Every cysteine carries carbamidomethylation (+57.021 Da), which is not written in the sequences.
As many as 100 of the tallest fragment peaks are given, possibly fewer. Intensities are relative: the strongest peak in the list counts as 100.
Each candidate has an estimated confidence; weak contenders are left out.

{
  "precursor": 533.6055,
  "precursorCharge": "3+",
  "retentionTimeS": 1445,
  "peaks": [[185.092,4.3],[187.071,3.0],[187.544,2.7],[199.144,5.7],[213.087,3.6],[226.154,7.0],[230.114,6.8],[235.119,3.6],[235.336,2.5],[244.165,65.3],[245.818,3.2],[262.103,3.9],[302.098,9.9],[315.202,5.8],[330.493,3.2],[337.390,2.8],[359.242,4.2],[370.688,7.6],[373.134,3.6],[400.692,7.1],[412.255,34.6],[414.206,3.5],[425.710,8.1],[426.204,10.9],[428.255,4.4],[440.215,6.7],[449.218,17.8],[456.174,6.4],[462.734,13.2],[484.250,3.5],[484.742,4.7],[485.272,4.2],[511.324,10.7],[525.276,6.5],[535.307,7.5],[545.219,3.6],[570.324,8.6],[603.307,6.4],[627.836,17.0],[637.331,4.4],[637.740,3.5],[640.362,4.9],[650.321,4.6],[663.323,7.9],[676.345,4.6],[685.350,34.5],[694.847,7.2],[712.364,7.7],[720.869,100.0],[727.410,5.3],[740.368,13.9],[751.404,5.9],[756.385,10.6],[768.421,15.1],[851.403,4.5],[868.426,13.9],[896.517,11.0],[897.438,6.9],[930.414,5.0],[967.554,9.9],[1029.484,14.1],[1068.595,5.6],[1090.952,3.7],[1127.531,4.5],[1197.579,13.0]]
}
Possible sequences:
* SAADDATAKQEVPAPK 99%
Chemical formula: C67H111N19O26
Theoretical neutral mass: 1597.7948 Da
Error: -0.1 ppm
Matched intensity: 57%
What each peak is: y14++ (720.869) | y2+ (244.165) | y4+ (412.255) | y13++ (685.350) | y12++ (627.836) | y7+ (768.421) | y8+ (896.517) | y5+ (511.324) | y15++ (756.385) | y9+ (967.554) | int. ADD (302.098) | y11++ (570.324) | y2-H2O+ (226.154) | b3+ (230.114) | y3+ (315.202) | y10+ (1068.595) | y6+ (640.362) | y13-H2O++ (676.345) | int. KQEV (485.272) | int. AADD (373.134) | int. AD (187.071)

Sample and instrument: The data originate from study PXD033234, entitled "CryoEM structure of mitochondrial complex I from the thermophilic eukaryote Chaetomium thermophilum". The sample derives from Thermochaetoides thermophila. Sample details: material: purified mitochondrial complex I. The protease used was trypsin. Acquired on Orbitrap Fusion Lumos with HCD.